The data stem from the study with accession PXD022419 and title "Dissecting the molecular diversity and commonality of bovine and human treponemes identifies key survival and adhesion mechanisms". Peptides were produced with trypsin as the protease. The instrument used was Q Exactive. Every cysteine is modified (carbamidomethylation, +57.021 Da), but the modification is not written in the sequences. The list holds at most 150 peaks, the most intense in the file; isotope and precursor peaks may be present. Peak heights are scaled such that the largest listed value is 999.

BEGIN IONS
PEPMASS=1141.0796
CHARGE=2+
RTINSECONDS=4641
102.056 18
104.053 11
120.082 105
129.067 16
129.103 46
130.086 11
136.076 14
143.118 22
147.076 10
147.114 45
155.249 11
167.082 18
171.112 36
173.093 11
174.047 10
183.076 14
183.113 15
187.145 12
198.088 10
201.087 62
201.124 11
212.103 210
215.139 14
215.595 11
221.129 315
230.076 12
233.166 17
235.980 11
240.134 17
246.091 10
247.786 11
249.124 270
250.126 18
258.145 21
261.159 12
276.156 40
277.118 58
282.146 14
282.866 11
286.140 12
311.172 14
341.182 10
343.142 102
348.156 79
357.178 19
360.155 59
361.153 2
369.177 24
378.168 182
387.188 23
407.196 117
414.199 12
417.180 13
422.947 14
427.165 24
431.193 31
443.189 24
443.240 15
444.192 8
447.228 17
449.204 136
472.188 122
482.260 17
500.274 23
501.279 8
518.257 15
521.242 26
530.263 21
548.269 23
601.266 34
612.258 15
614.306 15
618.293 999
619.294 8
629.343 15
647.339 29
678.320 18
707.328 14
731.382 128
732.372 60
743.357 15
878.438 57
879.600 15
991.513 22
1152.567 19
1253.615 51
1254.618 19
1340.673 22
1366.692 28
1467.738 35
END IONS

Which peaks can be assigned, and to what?
102.056 [E immonium] | 104.053 [M immonium] | 120.082 [F immonium] | 129.103 [y1-H2O] | 130.086 [y1-NH3] | 143.118 [AV-CO internal] | 147.114 [y1] | 171.112 [AV internal] | 173.093 [EA-CO internal] | 183.076 [EA-H2O internal] | 187.145 [TL-CO internal] | 201.087 [EA internal] | 212.103 [PN internal] | 215.139 [TL internal] | 221.129 [a2] | 233.166 [IF-CO internal] | 246.091 [NM internal] | 249.124 [b2] | 250.126 [b2 iso1] | 258.145 [y2-H2O] | 261.159 [IF internal] | 276.156 [y2] | 277.118 [FE internal] | 286.140 [VEG internal] | 343.142 [PNM internal] | 348.156 [FEA internal] | 357.178 [AVEG internal] | 360.155 [b3-H2O] | 378.168 [b3] | 387.188 [IGDT internal] | 407.196 [y3] | 431.193 [b4-H2O] | 447.228 [FEAV internal] | 449.204 [b4] | 472.188 [PNME internal] | 521.242 [y4] | 530.263 [b5-H2O] | 548.269 [b5] | 601.266 [y5-NH3] | 618.293 [y5] | 619.294 [y5 iso1] | 731.382 [y6] | 878.438 [y7] | 991.513 [y8]

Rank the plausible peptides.
TFEAVEGGIGDTLIFIPNMEK
Probability: 0.99
Lower-ranked matches: nothing close

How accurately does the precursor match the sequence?
Referenced to the computed m/z of 1141.0747, the error is +4.3 ppm.

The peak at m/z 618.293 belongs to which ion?
m/z 618.293, ion y5, the last 5 residues (PNMEK), charge 1+.